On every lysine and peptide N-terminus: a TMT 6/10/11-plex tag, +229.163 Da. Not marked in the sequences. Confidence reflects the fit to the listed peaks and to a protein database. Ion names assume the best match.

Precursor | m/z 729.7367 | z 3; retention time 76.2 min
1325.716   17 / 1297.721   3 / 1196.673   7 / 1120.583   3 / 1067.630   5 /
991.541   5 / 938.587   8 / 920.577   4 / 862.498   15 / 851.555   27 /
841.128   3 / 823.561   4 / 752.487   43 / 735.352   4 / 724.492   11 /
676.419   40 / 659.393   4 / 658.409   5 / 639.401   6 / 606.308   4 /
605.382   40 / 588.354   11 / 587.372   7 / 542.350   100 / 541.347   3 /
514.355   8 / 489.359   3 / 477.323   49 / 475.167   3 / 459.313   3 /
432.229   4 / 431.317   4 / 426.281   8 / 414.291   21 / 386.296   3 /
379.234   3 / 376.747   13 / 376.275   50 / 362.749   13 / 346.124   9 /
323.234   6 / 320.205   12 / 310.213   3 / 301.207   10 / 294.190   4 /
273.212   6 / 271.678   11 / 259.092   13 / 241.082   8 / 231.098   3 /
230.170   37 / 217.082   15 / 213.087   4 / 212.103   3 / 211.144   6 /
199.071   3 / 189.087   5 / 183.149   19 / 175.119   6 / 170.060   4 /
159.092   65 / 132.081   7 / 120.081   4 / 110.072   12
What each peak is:
159.092  Imm-W
183.149  internal PI-CO
189.087  internal SE-CO
199.071  internal SE-H2O
211.144  internal PI
217.082  internal SE
230.170  whole tag
231.098  internal EE-CO
241.082  internal EE-H2O
259.092  internal EE
273.212  a1
294.190  y3-H2O²⁺
301.207  b1
310.213  internal PIV
346.124  internal SEE
376.275  y1
386.296  a2
414.291  b2
459.313  y2-H2O
475.167  internal SEEE
477.323  y2
514.355  a3
542.350  b3
587.372  y3-H2O
588.354  y3-NH3
605.382  y3
639.401  b4
658.409  y4-H2O
659.393  y4-NH3
676.419  y4
724.492  a5
752.487  b5
823.561  a6
851.555  b6
862.498  y5
920.577  b7-H2O
938.587  b7
991.541  y6
1067.630  b8
1120.583  y7
1196.673  b9
1297.721  a10
1325.716  b10
Possible identities:
* ALQPIVSEEEWAQTK, very strong, 99%
Modifications: only the fixed ones
Elemental formula: C93[13C]8H161N21[15N]2O30
Precursor error: -4.8 ppm
Backbone bonds with an ion: 14 of 14
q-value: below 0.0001
Neutral mass: 2186.188 Da

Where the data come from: The sample was sourced from Equus caballus. Experimental condition: strain: Warmblood; material: gluteus medius muscle; mixed groups: myofibrillar myopathy and control horses in one TMT10 set; extract: RIPA buffer protein extract, tryptic peptides. Peptides were generated by digestion with trypsin. Note that the instrument was Q Exactive HF.